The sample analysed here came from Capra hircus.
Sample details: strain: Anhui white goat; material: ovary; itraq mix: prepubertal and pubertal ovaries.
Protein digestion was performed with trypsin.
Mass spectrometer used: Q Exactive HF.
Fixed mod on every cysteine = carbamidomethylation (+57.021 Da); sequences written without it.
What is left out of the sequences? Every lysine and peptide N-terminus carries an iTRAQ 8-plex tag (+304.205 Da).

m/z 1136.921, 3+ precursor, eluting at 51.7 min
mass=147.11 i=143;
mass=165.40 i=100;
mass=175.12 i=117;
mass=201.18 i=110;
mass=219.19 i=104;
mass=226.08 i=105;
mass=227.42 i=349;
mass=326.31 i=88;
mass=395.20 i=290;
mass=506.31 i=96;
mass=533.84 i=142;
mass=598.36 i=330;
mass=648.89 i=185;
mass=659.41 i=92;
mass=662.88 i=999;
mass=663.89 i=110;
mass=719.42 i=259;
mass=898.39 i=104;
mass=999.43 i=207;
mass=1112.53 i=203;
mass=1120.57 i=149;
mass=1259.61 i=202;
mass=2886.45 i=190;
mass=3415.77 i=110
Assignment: KLSEEEILENQDLFLTSEATDYGR
Confidence: very likely
Not ruled out: none
PTMs: only the fixed ones | Molecular formula: C135[13C]14H238N36[15N]2O52 | Bond coverage: 10 of 23 | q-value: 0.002 | Residues the ladder does not order: K1-E4, L8-L13, S17-D21, Y22-G23
Identified fragments:
175.12,y1
395.20,y3
898.39,y8
999.43,y9
1112.53,y10
1259.61,y11
533.84,b4++
598.36,b5++
662.88,b6++
719.42,b7++